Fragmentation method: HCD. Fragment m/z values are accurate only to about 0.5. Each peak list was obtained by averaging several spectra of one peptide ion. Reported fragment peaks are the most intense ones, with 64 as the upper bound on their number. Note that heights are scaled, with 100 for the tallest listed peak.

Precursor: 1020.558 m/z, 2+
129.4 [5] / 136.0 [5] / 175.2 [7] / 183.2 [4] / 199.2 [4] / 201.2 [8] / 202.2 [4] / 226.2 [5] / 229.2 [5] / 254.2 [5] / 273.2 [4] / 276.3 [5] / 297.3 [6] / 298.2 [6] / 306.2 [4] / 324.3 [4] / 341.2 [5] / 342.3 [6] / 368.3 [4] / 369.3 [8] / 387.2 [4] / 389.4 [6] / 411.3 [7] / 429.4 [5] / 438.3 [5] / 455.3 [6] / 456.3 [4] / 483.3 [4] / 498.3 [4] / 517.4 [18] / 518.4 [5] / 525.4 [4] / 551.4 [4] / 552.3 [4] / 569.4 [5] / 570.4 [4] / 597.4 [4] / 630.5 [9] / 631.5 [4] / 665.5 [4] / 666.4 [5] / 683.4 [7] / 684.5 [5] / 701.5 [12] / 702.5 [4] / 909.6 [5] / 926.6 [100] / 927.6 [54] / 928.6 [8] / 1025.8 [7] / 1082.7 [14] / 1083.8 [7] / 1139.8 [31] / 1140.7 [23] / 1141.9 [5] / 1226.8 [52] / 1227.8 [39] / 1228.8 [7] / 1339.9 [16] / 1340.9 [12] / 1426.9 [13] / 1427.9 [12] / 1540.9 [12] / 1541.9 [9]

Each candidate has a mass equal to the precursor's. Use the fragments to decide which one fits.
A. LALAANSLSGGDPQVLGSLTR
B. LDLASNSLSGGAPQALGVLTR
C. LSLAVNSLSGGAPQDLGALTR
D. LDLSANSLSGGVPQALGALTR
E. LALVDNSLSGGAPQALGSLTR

D (LDLSANSLSGGVPQALGALTR).

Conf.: 99%
Peaks accounted for: y1 (175.2), a2 (201.2), b2 (229.2), y2 (276.3), b3-H2O (324.3), b3 (342.3), y3 (389.4), b4-H2O (411.3), b4 (429.4), b5-NH3 (483.3), y5 (517.4), y5 iso1 (518.4), b6-NH3 (597.4), y6 (630.5), y6 iso1 (631.5), b7-H2O (683.4), y7 or b7 (701.5), y9-NH3 (909.6), y9 (926.6), y9 iso1 (927.6), y10 (1025.8), y11 (1082.7), y11 iso1 (1083.8), y12 (1139.8), y12 iso1 (1140.7), y13 (1226.8), y13 iso1 (1227.8), y14 (1339.9), y14 iso1 (1340.9), y15 (1426.9), y15 iso1 (1427.9), y16 (1540.9), y16 iso1 (1541.9)